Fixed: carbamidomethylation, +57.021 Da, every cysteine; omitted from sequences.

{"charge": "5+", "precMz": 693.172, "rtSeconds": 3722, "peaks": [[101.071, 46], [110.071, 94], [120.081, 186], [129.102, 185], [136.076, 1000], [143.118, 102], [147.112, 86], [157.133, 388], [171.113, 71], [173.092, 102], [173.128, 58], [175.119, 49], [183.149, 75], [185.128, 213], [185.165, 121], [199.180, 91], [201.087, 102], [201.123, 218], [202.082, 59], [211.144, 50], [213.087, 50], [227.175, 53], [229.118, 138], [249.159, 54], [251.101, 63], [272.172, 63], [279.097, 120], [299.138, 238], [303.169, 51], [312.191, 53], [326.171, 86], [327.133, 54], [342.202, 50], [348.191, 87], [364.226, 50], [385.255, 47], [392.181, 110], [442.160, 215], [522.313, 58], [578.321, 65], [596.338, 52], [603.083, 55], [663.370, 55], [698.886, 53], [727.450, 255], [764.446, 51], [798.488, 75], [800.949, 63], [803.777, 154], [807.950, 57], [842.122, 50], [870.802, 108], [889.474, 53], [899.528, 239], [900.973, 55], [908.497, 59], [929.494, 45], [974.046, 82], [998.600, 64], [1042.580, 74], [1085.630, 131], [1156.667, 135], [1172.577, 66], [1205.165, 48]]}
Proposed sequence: ALYYDLISNPDIHGTYKDLLASVTAPQKNLK, fairly high
Modified residues: none | Formula: C158H249N39O48 | Calculated monoisotopic mass: 3460.8242 Da | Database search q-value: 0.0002 | Neutral mass: 3460.824 Da
Fragment annotation:
101.07,imm. Q
110.07,imm. H
129.10,y1-H2O
136.08,imm. Y
147.11,y1
157.13,a2
173.09,int. TA
173.13,int. IS-CO
185.13,b2
199.18,int. LI-CO
201.12,int. IS
202.08,int. SN
213.09,int. PD
227.18,int. LI
229.12,int. DL
251.10,int. YD-CO
279.10,int. YD
299.14,int. YY-CO
326.17,int. PDI
327.13,int. YY
342.20,int. DLI
348.19,b3
364.23,y6^2
392.18,int. YDL
442.16,int. YYD
727.45,y6
798.49,y7
803.78,y22^3
870.80,y24^3
899.53,y8
908.50,y25^3
974.05,y18^2
998.60,y9
1042.58,y19^2
1085.63,y10
1156.67,y11
1205.17,y22^2

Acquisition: Organisms in this study: Homo sapiens and Mycobacterium tuberculosis H37Rv. The sample: material: exhaled breath condensate; extract: total protein, trypsin digest. The sample was digested using trypsin. MS used: Q Exactive HF-X.